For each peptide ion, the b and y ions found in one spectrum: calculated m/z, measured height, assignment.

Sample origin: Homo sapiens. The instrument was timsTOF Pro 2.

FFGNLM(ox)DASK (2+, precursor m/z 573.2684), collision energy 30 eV
234.145	409	y2
295.144	278	b2
305.182	182	y3
352.166	301	b3
420.209	290	y4
466.208	290	b4
567.244	363	y5
579.293	250	b5
680.328	449	y6
726.328	534	b6
794.371	290	y7
841.355	284	b7
851.393	999	y8
998.461	165	y9

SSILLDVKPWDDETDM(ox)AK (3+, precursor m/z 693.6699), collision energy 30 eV
288.155	332	b3
401.239	619	b4
470.682	167	y8++
477.287	210	b9++
480.212	159	y4
514.324	420	b5
581.260	57	y5
612.248	253	y10++
629.350	108	b6
676.295	193	y11++
685.354	182	b12++
710.303	238	y6
725.830	349	y12++
728.419	162	b7
783.343	874	y13++
825.329	88	y7
839.885	999	y14++
856.514	125	b8
896.427	639	y15++
931.430	37	b16++
940.356	82	y8
952.969	196	y16++
966.948	148	b17++
996.485	116	y17++
1139.646	142	b10
1223.489	28	y10
1351.583	119	y11
1369.700	119	b12

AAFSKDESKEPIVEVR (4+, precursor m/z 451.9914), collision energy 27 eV
251.653	201	y4++
274.187	410	y2
356.721	242	y6++
377.182	333	b4
403.230	306	y3
485.290	219	y8++
502.298	999	y4
528.806	173	y9++
593.327	233	y10++
595.788	401	b11++
615.382	297	y5
620.304	315	b6
650.841	338	y11++
652.330	242	b12++
712.435	962	y6
714.888	91	y12++
749.346	315	b7
758.404	342	y13++
766.386	96	b14++
836.378	46	b8
841.478	392	y7
1056.605	224	y9
1185.647	50	y10

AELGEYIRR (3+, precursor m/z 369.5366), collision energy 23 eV
304.187	341	y4++
397.219	64	y6++
444.304	287	y3
453.761	999	y7++
518.283	727	y8++
607.367	242	y4
736.410	252	y5
776.383	232	b7
793.432	198	y6

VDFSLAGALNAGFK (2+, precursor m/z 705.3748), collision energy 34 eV
215.103	23	b2
294.181	89	y2
351.203	72	y3
362.171	97	b3
422.240	88	y4
449.203	162	b4
536.283	142	y5
562.287	63	b5
633.324	215	b6
649.367	240	y6
690.346	62	b7
720.404	225	y7
761.383	82	b8
777.425	999	y8
848.462	987	y9
874.467	24	b9
961.547	218	y10
988.510	20	b10
1048.579	223	y11
1059.547	26	b11
1116.568	4	b12
1195.647	69	y12
1263.637	22	b13
1310.674	11	y13